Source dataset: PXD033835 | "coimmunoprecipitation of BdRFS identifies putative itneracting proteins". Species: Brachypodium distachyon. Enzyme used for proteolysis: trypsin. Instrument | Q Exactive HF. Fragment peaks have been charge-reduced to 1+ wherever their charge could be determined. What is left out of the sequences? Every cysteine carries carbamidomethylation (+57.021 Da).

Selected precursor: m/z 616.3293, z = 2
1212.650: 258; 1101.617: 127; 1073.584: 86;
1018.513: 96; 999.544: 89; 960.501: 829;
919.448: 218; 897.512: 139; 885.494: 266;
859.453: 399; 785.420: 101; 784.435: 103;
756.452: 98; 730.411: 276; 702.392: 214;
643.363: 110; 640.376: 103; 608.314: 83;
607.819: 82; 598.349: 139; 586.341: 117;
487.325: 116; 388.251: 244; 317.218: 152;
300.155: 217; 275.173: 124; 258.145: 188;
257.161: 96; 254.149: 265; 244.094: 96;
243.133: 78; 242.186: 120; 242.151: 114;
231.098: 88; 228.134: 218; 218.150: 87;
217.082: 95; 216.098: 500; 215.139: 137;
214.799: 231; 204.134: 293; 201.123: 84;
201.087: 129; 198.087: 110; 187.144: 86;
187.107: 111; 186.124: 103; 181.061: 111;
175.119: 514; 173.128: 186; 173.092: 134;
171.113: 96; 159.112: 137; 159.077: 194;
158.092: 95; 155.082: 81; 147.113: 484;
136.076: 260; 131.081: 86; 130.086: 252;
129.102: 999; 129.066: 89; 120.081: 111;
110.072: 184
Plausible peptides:
  ASITEDQVLQK (confidence 0.99)
Molecular formula: C52H90N14O20
Precursor mass error: -1.2 ppm
Bonds covered: 7 of 10
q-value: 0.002
Taxon: Brachypodium distachyon
Peak annotations: y1-H2O (129.102), y1-NH3 (130.086), a2 (131.081), y1 (147.113), b2 (159.077), b3-H2O (254.149), y2-H2O (257.161), y2-NH3 (258.145), y2 (275.173), y4 (487.325), parent-NH3++ (607.819), y6 (730.411), y7 (859.453), y8 (960.501), y9 (1073.584)